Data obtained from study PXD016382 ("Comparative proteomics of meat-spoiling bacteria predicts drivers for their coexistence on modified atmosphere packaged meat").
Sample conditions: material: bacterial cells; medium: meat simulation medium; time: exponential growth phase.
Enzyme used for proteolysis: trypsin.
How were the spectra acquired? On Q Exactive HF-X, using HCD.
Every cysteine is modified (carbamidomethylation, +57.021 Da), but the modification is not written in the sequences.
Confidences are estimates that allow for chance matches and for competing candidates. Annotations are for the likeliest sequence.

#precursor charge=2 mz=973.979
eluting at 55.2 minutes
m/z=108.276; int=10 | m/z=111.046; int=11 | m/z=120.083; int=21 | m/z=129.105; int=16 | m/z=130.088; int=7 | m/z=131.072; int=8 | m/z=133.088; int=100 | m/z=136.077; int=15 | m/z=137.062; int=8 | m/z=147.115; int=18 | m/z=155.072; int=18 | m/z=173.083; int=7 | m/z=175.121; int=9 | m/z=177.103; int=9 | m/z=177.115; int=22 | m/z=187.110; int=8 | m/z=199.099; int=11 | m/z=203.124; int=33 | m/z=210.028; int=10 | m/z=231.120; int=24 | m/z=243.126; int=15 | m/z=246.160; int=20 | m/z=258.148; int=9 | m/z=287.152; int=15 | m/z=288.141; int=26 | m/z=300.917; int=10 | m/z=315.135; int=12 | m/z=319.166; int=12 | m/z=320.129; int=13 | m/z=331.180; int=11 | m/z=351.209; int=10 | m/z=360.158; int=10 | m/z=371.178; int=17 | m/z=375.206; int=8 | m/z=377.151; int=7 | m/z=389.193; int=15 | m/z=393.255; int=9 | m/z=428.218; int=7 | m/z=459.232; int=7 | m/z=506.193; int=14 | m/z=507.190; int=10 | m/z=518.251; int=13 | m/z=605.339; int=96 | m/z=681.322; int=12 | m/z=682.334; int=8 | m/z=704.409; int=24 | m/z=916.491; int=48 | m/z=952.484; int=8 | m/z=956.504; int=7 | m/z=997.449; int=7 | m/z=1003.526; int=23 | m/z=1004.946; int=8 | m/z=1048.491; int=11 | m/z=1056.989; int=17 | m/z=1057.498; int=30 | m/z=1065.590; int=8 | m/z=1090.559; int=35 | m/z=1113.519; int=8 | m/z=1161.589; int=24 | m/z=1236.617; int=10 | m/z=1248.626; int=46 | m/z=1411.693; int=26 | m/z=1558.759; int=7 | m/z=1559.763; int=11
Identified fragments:
y1 +K 147.115
y3 +FV 393.255
y5 +PD 605.339
y6 +V 704.409
y8 +PD 916.491
y9 +S 1003.526
y10 +S 1090.559
y11 +A 1161.589
y12 +S 1248.626
y13 +Y 1411.693
y14 +F 1558.759
b2 +MV 231.120
b3 +G 288.141
b4 +T 389.193
y1-H2O 129.105
y1-NH3 130.088
b4-H2O 371.178
b5-H2O 518.251
b6-H2O 681.322
a2 203.124
int. VGT 258.148
int. PDF 360.158
int. VPDF 459.232
F immonium 120.083
Y immonium 136.077
y14 isotope 1559.763
Peptide call: MVGTFYSASSPDVPDFVK
Estimated confidence: very strong, 99%
Also possible: none
Intensity explained: 54% | Backbone bonds with an ion: 13 of 17 | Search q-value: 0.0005 | Precursor neutral mass: 1945.943 Da | Peptide ends: one end was not made by the enzyme | Residues whose order the peaks leave open: M1-V2, P11-D12, P14-D15, F16-V17